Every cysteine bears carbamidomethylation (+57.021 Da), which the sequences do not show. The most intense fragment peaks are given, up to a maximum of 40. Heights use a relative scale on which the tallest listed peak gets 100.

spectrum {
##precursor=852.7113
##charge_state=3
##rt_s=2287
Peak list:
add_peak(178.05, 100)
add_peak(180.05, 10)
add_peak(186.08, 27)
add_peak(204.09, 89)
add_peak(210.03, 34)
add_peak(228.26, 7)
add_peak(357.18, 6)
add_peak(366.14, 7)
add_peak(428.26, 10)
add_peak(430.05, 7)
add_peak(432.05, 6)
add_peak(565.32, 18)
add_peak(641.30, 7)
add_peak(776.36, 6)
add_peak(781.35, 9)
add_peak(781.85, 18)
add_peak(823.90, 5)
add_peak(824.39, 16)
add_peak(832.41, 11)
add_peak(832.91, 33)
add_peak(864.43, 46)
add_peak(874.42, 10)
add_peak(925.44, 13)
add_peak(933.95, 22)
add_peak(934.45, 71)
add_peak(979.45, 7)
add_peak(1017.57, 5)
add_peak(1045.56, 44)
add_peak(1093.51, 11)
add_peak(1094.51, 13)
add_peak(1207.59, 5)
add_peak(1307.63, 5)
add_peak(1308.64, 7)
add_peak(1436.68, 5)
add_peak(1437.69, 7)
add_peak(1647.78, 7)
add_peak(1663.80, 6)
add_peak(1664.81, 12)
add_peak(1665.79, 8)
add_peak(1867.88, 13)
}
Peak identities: y9 1093.51; y11 1307.63; y12 1436.68; b3 357.18; oxonium HexNAc-H2O 186.08; oxonium HexNAc 204.09; oxonium HexHexNAc 366.14; Y0(2+) 832.41; Y1(2+) 933.95; Y0 1663.80; y9 iso1 1094.51; y11 iso1 1308.64; y12 iso1 1437.69; Y0 iso1 1664.81
Ranking:
1) LNETLM[Oxidation]KGLEEENK carrying about 892 Da of N-glycan of unsettled composition: probable, 90%
Observed mass: 2555.112 Da

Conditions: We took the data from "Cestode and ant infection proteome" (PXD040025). Organism(s): Temnothorax nylanderi. Protein cleavage by trypsin. Instrument: Q Exactive HF, HCD.